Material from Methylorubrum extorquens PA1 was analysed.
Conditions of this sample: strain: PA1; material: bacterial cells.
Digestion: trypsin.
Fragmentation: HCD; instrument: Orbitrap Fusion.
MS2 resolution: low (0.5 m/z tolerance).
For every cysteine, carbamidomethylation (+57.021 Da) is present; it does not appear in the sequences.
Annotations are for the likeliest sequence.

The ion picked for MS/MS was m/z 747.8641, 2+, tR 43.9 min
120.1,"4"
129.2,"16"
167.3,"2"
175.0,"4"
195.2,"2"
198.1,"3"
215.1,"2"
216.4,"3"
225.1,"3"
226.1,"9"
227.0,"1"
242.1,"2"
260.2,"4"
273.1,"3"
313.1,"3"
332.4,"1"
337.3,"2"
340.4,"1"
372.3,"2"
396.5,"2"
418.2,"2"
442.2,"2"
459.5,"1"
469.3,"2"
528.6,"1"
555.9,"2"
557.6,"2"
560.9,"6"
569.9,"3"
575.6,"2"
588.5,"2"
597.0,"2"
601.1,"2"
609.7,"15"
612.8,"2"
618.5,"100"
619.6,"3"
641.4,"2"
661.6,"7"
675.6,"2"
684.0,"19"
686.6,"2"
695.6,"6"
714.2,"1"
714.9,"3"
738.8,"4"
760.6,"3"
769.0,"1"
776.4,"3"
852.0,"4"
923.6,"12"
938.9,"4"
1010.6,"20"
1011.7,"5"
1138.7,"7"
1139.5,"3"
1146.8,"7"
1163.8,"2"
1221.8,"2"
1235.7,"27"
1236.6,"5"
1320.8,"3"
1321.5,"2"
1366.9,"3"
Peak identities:
661.6  y6
776.4  y7 +D
923.6  y8 +F
1010.6  y9 +S
1138.7  y10 +Q
569.9  y10^2
1235.7  y11 +P
618.5  y11^2
1366.9  y12 +M
684.0  y12^2
260.2  b2 +KM
1320.8  b12
609.7  y11-H2O^2
1146.8  b10-H2O
120.1  imm. F
1011.7  y9 M+1
1139.5  y10 M+1
1236.6  y11 M+1
Matches:
#1 KMPQSFDQAMGVR, probability 99%
Error: +1.2 ppm
Measured neutral mass: 1493.714 Da